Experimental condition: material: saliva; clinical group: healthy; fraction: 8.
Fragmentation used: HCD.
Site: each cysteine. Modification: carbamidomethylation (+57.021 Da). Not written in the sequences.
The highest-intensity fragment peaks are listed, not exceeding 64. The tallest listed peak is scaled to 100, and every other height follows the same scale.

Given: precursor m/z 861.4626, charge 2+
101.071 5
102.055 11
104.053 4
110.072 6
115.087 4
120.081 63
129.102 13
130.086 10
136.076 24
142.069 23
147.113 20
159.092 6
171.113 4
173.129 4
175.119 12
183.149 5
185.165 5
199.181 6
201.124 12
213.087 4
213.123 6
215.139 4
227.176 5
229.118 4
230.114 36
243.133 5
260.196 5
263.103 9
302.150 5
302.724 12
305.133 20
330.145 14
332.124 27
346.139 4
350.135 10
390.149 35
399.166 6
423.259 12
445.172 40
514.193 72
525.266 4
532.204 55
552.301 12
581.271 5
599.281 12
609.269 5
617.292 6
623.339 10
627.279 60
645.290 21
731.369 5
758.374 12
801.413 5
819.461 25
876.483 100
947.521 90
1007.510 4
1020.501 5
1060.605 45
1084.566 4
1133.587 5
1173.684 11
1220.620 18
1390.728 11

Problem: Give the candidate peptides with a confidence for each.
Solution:
  QAFDSLLAGPVAEYLK (0.99)

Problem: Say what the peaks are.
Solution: 147.113 is y1, 260.196 is y2, 423.259 is y3, 552.301 is y4, 623.339 is y5, 819.461 is y7, 876.483 is y8, 947.521 is y9, 1060.605 is y10, 1173.684 is y11, 129.102 is y1-H2O, 130.086 is y1-NH3, 330.145 is b3-NH3, 445.172 is b4-NH3, 532.204 is b5-NH3, 645.290 is b6-NH3, 758.374 is b7-NH3, 101.071 is a1, 171.113 is internal VA, 173.129 is internal SL-CO, 199.181 is internal LL-CO, 201.124 is internal SL, 227.176 is internal LL, 263.103 is internal FD, 332.124 is internal FDS-H2O, 350.135 is internal FDS, 102.055 is imm(E), 120.081 is imm(F), 136.076 is imm(Y)

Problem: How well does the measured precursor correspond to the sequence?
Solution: That is an error of +4.1 ppm, since the calculated m/z is 861.4591.

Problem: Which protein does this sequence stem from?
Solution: Adenylyl cyclase-associated protein 1 (CAP1, Q01518), residues 45 to 60.